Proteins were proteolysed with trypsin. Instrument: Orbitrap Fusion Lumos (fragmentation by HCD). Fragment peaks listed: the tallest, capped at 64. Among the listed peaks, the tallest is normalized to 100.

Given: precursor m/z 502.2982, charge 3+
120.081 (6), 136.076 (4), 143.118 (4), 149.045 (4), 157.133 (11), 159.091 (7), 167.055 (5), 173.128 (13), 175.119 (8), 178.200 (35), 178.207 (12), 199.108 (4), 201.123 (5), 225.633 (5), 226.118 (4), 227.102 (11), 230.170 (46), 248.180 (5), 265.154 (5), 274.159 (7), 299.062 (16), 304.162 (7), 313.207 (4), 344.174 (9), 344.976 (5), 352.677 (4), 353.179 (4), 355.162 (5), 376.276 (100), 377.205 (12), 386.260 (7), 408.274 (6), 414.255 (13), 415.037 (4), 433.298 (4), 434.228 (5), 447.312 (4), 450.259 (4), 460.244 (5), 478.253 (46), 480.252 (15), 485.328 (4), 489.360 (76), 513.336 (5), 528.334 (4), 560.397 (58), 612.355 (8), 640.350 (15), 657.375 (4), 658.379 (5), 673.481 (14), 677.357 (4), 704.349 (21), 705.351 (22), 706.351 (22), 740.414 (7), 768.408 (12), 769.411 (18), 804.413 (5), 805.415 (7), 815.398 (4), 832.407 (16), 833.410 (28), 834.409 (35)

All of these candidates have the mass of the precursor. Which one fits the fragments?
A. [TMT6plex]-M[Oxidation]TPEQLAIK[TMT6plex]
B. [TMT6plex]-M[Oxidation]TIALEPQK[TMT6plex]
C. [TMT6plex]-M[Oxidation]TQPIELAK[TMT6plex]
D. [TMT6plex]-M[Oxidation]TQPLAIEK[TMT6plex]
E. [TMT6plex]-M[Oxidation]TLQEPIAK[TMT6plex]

A, that is, [TMT6plex]-M[Oxidation]TPEQLAIK[TMT6plex]. Ion matches (b and y): 8 for A, 3 for B, 5 for C, 3 for D and 5 for E.

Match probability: 0.99
Ions assigned: 199.108 (internal-TP), 227.102 (internal-PE), 230.170 (tag ion), 355.162 (internal-PEQ), 376.276 (y1), 377.205 (b1), 414.255 (b2-CH4SO), 450.259 (a2), 460.244 (b2-H2O), 478.253 (b2), 489.360 (y2), 560.397 (y3), 640.350 (b4-CH4SO), 673.481 (y4), 704.349 (b4), 768.408 (b5-CH4SO), 804.413 (a5), 832.407 (b5)